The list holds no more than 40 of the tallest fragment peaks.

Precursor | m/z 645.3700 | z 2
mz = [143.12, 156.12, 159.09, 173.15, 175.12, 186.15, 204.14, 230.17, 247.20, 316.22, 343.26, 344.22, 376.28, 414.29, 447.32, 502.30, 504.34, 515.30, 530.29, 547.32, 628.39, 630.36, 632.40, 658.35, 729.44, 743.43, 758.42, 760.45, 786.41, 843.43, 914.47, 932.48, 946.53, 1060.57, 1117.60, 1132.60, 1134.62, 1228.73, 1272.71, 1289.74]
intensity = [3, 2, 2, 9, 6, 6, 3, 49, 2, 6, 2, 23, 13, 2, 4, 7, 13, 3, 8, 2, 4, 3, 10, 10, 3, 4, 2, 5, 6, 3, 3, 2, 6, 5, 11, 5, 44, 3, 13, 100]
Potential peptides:
1. (tmt)-NWQQGAK(tmt), probability 0.99
Modified residues: a TMT 6/10/11-plex tag on the N-terminus and a TMT 6/10/11-plex tag on K7
Mass error: -3.0 ppm
Backbone bonds with an ion: 6 of 6
From protein: DUF2059 domain-containing protein (H16_A0790, Q0KDI4)
Specificity: one end was not made by the enzyme
Peak identities: y1 = 376.28, y2 = 447.32, y3 = 504.34, y4 = 632.40, y5 = 760.45, y6 = 946.53, b1 = 344.22, b2 = 530.29, b3 = 658.35, b4 = 786.41, b5 = 843.43, b6 = 914.47, y5-NH3 = 743.43, a1 = 316.22, a2 = 502.30, a3 = 630.36, a4 = 758.42, precursor = 1289.74, W immonium = 159.09, whole tag = 230.17

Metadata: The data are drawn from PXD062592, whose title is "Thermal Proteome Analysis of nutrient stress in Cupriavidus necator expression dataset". Taxonomy: Cupriavidus necator H16. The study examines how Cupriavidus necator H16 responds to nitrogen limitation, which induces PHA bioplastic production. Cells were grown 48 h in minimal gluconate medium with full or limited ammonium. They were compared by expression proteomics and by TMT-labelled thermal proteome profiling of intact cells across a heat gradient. Sample details: strain: H16; material: cells. Peptides were produced with trypsin as the protease. These spectra were measured on Q Exactive. Where isotope peaks gave a fragment's charge, it was converted to its singly charged m/z.